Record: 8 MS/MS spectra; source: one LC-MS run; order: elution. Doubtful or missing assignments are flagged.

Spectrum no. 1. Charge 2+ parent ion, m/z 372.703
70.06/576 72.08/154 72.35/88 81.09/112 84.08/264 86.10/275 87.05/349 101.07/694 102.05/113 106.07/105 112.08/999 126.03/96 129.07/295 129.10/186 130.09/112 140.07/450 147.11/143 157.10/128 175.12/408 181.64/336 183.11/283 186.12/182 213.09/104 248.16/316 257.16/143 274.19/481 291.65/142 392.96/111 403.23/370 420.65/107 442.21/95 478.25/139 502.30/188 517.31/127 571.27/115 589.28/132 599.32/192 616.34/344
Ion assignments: {"72.08": "V immonium", "87.05": "N immonium", "101.07": "a2", "102.05": "E immonium", "129.07": "b2", "175.12": "y1", "257.16": "y2-17", "274.19": "y2", "403.23": "y3", "502.30": "y4", "599.32": "y5-17", "616.34": "y5"}
Candidates: {"GANVEVR": "very likely, 85%"}
Monoisotopic mass: 743.3926 Da | Precursor neutral mass: 743.391 Da | Order not shown by the fragments: G1-A2

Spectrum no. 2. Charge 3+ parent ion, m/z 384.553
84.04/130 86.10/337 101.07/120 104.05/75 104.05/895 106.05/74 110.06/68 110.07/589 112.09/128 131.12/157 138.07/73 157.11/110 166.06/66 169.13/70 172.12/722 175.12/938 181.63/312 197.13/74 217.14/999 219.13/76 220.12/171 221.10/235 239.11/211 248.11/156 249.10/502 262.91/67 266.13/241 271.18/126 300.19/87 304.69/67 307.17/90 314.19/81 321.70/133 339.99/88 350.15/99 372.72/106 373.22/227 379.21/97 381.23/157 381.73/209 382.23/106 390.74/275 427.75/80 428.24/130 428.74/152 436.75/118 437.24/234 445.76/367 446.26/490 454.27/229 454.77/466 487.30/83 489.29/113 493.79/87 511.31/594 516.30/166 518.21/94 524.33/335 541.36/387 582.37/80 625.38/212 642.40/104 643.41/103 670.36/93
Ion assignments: none
Candidates: no confident match
Precursor neutral mass: 1150.637 Da

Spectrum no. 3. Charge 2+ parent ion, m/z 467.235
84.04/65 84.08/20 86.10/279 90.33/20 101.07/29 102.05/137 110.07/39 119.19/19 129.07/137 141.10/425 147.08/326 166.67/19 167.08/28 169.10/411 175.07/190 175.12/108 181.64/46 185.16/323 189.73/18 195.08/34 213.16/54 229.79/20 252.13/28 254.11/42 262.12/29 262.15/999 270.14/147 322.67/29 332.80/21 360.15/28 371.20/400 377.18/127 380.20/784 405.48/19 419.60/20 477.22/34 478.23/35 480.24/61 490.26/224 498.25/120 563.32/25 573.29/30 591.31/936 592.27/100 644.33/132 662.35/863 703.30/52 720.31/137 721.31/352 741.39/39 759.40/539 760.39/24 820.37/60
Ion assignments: none
Candidates: none found
Precursor neutral mass: 932.455 Da

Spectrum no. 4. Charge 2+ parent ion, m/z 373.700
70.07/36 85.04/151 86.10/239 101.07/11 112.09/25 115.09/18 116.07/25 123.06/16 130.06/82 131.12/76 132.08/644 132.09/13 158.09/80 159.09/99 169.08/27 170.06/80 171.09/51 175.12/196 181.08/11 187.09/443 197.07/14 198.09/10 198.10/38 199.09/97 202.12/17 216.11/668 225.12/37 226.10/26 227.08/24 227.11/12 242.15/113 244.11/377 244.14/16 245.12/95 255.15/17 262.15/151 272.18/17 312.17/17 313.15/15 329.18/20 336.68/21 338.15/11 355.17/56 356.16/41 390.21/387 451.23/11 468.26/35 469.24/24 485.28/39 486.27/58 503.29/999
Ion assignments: none
Candidates: no reliable match
Precursor neutral mass: 745.385 Da

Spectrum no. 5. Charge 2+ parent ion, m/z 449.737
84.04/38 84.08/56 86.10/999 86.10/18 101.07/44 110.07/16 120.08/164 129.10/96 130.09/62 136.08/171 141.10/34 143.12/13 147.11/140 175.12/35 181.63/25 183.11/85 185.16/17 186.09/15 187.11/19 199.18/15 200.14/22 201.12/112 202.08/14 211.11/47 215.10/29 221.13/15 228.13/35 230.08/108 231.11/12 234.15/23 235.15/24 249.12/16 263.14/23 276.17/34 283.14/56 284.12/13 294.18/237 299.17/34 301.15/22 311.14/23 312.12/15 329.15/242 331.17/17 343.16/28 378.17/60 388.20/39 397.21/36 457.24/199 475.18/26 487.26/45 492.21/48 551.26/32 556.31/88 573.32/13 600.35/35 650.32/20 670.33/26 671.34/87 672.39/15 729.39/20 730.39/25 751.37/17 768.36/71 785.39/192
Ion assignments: {"84.08": "K-17 immonium", "86.10": "L/I immonium", "120.08": "F immonium", "129.10": "y1-18", "130.09": "y1-17", "136.08": "Y immonium", "147.11": "y1", "187.11": "internal DV-28", "200.14": "a2", "202.08": "internal ND-28", "211.11": "b2-17", "215.10": "internal DV", "228.13": "b2", "230.08": "internal ND", "235.15": "internal VY-28", "263.14": "internal VY", "276.17": "y2-18", "283.14": "internal YF-28", "294.18": "y2", "311.14": "internal YF", "329.15": "internal NDV", "343.16": "b3", "378.17": "internal DVY", "457.24": "y3", "492.21": "internal NDVY", "556.31": "y4", "671.34": "y5", "768.36": "y6-17", "785.39": "y6"}
Candidates: {"INDVYFK": "very likely, 95%"}
Monoisotopic mass: 897.4596 Da | Precursor neutral mass: 897.459 Da | Order not shown by the fragments: none

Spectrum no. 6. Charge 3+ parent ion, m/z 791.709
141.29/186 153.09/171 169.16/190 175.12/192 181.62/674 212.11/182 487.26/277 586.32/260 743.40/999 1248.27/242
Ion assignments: {"175.12": "y1", "487.26": "b5", "586.32": "b6", "743.40": "y7"}
Candidates: {"VVSSNVPDENSSANETPTLGEAR": "toss-up, 60%"}
Precursor neutral mass: 2372.105 Da

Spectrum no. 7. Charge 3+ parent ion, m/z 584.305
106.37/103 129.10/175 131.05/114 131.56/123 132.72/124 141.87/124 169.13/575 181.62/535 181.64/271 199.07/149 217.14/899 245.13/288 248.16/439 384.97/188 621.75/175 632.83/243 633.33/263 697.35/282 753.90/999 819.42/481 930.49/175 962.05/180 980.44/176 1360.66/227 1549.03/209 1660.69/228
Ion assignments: {"129.10": "y1-18", "217.14": "a2", "245.13": "b2", "248.16": "y2", "632.83": "y11(2+)", "633.33": "y11(2+) M+1", "697.35": "y12(2+)", "753.90": "y13(2+)", "819.42": "y14(2+)"}
Candidates: {"IMLEAIEREFEAATK": "very likely, 90%"}
Monoisotopic mass: 1749.8971 Da | Precursor neutral mass: 1749.893 Da | Order not shown by the fragments: A5-A13, T14-K15

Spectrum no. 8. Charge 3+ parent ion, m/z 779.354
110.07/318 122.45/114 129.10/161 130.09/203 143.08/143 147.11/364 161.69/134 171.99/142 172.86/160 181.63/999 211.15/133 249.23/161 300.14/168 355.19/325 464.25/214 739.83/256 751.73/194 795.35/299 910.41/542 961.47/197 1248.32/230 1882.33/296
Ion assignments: none
Candidates: unknown
Precursor neutral mass: 2335.040 Da

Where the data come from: Taxonomy: Arabidopsis thaliana. Sample conditions: genotype: DCS3 overexpression (HA tag); treatment: immunoprecipitation bait DCS3 (HA tag). Proteins were cut into peptides with trypsin. Instrument used: Orbitrap Fusion. Fragmentation used: HCD.